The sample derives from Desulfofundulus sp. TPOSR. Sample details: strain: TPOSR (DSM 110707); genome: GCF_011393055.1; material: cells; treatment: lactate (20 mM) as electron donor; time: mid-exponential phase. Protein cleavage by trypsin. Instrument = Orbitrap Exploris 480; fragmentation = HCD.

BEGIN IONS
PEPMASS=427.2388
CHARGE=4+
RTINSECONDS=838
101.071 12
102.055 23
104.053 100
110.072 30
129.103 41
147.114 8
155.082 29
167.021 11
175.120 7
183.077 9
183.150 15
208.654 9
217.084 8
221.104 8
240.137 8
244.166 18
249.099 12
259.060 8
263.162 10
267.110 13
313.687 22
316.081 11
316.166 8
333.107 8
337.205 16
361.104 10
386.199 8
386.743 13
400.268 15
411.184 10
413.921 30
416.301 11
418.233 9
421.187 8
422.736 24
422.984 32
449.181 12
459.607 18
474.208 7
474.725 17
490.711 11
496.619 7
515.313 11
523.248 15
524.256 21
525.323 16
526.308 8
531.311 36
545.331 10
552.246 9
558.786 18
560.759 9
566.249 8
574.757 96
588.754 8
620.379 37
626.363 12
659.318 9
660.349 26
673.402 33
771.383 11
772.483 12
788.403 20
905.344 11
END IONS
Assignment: EAEHPIEKVGAELRK
Assignment confidence: secure
Modifications: none
Molecular formula: C74H124N22O24
Intensity explained: 33%
Bonds covered: 8 of 14
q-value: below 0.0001
From protein: Ketol-acid reductoisomerase (NADP(+)) (ilvC, A0A1M6E5V0)
Precursor neutral mass: 1704.926 Da
Assignments: 147.114 -> y1; 416.301 -> y3; 208.654 -> y3++; 673.402 -> y6; 337.205 -> y6++; 386.743 -> y7++; 515.313 -> y9++; 620.379 -> y11++; 413.921 -> y11+++; 459.607 -> y12+++; 526.308 -> y14+++; 129.103 -> y1-H2O; 183.077 -> b2-H2O; 449.181 -> b4-H2O; 659.318 -> b6-H2O; 102.055 -> a1; 422.736 -> p-H2O++++; 422.984 -> p-NH3++++; 110.072 -> imm. H